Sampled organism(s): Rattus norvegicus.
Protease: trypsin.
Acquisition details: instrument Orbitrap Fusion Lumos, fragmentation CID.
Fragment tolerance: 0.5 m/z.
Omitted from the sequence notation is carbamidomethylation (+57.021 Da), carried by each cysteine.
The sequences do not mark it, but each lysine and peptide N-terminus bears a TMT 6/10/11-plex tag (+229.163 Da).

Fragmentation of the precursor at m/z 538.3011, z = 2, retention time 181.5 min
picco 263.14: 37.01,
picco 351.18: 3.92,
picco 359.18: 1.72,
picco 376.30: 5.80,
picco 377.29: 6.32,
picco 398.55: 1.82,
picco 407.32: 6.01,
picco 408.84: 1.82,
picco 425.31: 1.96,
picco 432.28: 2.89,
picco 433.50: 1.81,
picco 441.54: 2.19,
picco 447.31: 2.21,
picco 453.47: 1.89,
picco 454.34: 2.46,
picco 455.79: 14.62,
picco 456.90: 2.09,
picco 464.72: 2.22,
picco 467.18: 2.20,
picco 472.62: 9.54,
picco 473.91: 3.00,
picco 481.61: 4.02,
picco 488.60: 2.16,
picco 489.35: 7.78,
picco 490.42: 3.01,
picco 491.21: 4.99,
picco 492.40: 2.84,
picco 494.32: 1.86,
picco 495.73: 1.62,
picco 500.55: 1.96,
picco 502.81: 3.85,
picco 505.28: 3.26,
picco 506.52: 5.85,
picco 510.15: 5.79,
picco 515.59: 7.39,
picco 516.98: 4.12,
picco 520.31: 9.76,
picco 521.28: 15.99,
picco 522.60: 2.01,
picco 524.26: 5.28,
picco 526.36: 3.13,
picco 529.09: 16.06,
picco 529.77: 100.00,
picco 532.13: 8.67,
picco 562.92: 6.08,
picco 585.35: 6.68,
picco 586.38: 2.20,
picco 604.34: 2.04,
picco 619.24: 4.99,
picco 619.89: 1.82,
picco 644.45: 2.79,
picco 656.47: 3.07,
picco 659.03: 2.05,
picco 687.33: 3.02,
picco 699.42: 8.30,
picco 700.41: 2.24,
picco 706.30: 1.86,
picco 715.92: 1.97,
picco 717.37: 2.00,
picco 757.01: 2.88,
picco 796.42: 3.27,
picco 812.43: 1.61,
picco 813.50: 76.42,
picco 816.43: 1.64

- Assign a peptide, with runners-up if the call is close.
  {"EIINNPF": "confident, 98%"}

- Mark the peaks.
  263.14 y2+; 377.29 y3+; 454.34 b2-H2O+; 491.21 y4+; 529.77 precursor-H2O++; 585.35 b3+; 586.38 b3+ M+1; 604.34 y5+; 699.42 b4+; 796.42 b5-NH3+; 813.50 b5+

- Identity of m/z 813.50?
  Ion: b5+. m/z: 813.50. Corresponds to the first 5 residues (EIINN), charge 1+.

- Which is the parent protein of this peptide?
  UDP-glucuronosyltransferase 2B17 (Ugt2b17, P08542), residues 432 to 438 (not unique: other genes encoding it, 2).

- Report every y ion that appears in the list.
  y2, y3, y4 and y5.